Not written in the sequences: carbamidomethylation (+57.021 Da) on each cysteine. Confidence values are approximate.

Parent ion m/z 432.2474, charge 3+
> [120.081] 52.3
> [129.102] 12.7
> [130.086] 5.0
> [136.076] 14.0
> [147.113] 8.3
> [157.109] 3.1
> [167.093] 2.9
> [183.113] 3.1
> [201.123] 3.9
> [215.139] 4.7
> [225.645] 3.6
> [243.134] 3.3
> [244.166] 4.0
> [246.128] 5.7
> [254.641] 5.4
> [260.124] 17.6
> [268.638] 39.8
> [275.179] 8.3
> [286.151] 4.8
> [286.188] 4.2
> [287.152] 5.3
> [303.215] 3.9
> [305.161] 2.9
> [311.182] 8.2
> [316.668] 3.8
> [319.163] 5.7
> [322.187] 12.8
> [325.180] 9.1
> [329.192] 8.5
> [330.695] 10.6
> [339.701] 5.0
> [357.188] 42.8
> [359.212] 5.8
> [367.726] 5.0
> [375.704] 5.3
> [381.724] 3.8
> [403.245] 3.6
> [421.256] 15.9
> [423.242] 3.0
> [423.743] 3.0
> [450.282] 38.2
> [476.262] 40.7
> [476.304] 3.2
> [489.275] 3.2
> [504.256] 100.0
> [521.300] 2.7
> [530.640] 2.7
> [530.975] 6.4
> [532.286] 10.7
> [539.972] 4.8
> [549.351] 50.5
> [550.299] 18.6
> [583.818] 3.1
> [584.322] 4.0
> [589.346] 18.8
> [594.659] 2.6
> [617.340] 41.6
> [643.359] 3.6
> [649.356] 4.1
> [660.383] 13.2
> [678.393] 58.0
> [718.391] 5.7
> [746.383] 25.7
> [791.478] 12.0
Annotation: F immonium (120.081), y1-H2O (129.102), y1-NH3 (130.086), y1 (147.113), internal LE-CO (215.139), y3++ (225.645), internal LE (243.134), y4++ (275.179), b2 (286.151), y2-NH3 (286.188), y2 (303.215), a3 (329.192), y5-H2O++ (330.695), y5++ (339.701), b3 (357.188), internal VFR (403.245), y3 (450.282), a4 (476.262), b4 (504.256), internal EVFR (532.286), y4 (549.351), a5 (589.346), b5 (617.340), y5-H2O (660.383), y5 (678.393), a6 (718.391), b6 (746.383), y6 (791.478)
Ranking:
1. REAFLEVFRK: 99%
Theoretical neutral mass: 1293.7194 Da | Error: +0.8 ppm | Explained intensity: 71% | Bonds covered: 8 of 9 | From protein: Tubulin gamma chain (LOC113497039, A0A7E5VVX2) | Protein's organism: Trichoplusia ni | Order not shown by the fragments: R1-E2

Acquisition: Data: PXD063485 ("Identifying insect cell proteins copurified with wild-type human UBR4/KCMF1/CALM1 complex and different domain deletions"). Sample species: Trichoplusia ni. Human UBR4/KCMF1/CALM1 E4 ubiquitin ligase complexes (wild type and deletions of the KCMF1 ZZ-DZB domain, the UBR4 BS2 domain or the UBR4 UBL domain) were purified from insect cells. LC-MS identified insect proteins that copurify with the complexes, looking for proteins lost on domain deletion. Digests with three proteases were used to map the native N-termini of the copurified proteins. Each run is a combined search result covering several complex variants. Experimental condition: strain: High Five cells; material: purified recombinant human UBR4/KCMF1/CALM1 complex with copurified insect proteins; extract: HisTrap affinity and size-exclusion purification. Digestion protease: trypsin. Tandem mass spectra were obtained on Orbitrap Exploris 480 by means of HCD fragmentation.